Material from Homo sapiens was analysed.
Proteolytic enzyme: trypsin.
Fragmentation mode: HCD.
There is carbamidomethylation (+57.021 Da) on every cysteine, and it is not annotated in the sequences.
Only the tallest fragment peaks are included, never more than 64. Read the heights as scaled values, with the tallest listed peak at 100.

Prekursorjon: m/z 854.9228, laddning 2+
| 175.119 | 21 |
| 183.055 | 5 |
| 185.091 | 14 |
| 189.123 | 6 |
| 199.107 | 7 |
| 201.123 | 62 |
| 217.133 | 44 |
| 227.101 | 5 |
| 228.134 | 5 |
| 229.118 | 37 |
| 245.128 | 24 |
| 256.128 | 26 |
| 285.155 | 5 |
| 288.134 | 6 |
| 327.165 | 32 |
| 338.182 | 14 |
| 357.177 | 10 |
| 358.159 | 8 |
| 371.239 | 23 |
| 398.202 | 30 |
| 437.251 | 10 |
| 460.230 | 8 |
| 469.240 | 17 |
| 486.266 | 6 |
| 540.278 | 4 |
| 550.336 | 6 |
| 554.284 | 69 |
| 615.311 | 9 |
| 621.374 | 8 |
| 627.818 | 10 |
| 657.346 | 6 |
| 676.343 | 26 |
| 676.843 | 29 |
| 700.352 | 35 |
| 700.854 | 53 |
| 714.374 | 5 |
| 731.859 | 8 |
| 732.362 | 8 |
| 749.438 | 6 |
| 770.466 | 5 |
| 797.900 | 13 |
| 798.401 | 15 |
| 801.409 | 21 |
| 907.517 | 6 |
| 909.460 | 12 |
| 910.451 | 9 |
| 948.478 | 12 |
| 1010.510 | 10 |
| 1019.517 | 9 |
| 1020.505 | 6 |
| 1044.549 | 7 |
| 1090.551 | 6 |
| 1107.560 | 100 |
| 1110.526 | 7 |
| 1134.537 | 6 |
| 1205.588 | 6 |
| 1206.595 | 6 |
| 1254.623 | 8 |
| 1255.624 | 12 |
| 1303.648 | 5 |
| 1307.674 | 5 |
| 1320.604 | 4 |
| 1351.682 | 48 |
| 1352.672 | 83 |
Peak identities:
175.119: y1
338.182: y2
437.251: y3
550.336: y4
621.374: y5
909.460: y7
1010.510: y8
1107.560: y9
554.284: y9(2+)
1254.623: y10
627.818: y10(2+)
1351.682: y11
676.343: y11(2+)
229.118: b2
358.159: b3
731.859: y12-H2O(2+)
201.123: a2
199.107: internal PT
217.133: internal PF-CO
227.101: internal Q[Deamidated]P
245.128: internal PF
676.843: y11(2+) isotope
732.362: y12-H2O(2+) isotope
1255.624: y10 isotope
Ranked matches:
1. DLQ[Deamidated]PFPTCQALVYR (very strong, 98%)
PTMs: deamidation on Q3
Calculated monoisotopic mass: 1707.8290 Da
Mass error: +1.2 ppm
Explained intensity: 52%
Backbone bonds with an ion: 11 of 13
Protein: Ribosome biogenesis protein BOP1 (BOP1, Q14137)
Protein's organism: Homo sapiens
Order taken from the database: D1-L2, C8-Q9